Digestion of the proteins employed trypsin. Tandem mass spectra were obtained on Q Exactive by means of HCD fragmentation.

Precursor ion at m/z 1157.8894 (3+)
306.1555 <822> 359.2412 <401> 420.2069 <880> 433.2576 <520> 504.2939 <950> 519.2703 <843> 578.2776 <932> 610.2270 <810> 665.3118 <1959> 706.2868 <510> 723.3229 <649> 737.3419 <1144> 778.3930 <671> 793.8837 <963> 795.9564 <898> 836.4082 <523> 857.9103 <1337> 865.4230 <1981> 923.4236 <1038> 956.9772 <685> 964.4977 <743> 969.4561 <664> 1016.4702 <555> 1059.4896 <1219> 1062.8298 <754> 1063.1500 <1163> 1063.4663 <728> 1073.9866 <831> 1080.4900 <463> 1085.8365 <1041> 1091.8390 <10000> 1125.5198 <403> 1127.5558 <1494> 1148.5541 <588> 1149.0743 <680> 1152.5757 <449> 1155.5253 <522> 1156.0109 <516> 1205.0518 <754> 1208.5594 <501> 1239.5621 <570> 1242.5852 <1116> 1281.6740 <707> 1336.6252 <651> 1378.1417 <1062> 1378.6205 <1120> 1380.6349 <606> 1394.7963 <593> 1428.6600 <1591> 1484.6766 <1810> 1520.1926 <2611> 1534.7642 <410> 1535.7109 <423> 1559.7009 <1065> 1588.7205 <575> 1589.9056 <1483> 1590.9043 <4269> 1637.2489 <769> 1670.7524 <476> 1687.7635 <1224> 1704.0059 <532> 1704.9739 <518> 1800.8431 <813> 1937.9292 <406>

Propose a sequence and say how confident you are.
VVPHAGGVGLC[Carbamidomethyl]EMVQHLQMWDYVSLSGTSEGK (near certain, 99%)

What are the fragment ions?
420.2069: y4
578.2776: y6
665.3118: y7
778.3930: y8
865.4230: y9
964.4977: y10
1127.5558: y11
1242.5852: y12
1428.6600: y13
1559.7009: y14
1687.7635: y15
1800.8431: y16
1937.9292: y17
969.4561: y17^2
1148.5541: y20^2
1378.1417: y24^2
1484.6766: y27^2
1520.1926: y28^2
1588.7205: y29^2
1059.4896: y29^3
1637.2489: y30^2
1091.8390: y30^3
433.2576: b4
504.2939: b5
1534.7642: b15
836.4082: b16^2
956.9772: b18^2
1670.7524: y15-NH3
306.1555: internal PHA
519.2703: internal PHAGGV